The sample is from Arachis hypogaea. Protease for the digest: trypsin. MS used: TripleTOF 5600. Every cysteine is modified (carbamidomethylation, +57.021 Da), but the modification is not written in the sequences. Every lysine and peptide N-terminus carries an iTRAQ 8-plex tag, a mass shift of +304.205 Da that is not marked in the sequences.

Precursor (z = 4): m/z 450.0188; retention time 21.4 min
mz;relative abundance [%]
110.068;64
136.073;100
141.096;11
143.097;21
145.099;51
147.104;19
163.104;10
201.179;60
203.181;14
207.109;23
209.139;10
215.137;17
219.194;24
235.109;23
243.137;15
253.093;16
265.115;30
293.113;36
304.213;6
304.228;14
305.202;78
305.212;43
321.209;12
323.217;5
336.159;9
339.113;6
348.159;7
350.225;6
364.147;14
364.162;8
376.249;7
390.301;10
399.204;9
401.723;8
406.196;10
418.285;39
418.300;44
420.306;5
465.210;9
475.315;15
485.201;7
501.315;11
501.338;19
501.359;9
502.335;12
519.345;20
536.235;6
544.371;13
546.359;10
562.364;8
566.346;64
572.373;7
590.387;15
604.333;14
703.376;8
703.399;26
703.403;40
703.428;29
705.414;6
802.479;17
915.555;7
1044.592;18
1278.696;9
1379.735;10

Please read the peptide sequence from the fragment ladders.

A precursor at m/z 450.0188 with charge 4+ means a neutral mass of 1796.046 Da.

y fragments, read from the C-terminus, starting with one water and one proton (19.018):
y2 566.346: +547.328 = a gap that could be D + K(+304.21)
y3 703.403: +137.057 = H
y4 802.479: +99.076 = V
y5 915.555: +113.076 = L/I
y6 1044.592: +129.037 = E
y8 1278.696: +234.104 = a gap that could be A + Y, or F + S, or H + P
y9 1379.735: +101.039 = T
Spacing between the final y ion and MH+: 417.32 = L/I with the terminal +304.21

With a proton (1.007) as the starting point, the b ladder from the N-terminus reads:
b1 418.300: +417.293 = L/I with the terminal +304.21
b2 519.345: +101.045 = T
b3 590.387: +71.042 = A

The complement of y 1044.592 lies 163.08 from b 590.387: Y

What the steps support is LTAYELVH[547.328]; they leave the rest open. L is written for L/I.

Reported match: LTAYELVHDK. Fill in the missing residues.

547.328 = DK(+304.21) (calculated 547.327)
Total: 1796.029 Da calculated, 1796.046 Da from the precursor.

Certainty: 99%
Labelled peaks:
136.07	immonium Y
305.21	intact tag
364.15	int. AYE
390.30	a1
406.20	int. YEL
418.30	b1
501.34	b2-H2O
519.35	b2
566.35	y2
572.37	b3-H2O
590.39	b3
604.33	y7++
703.40	y3
802.48	y4
915.56	y5
1044.59	y6
1278.70	y8
1379.74	y9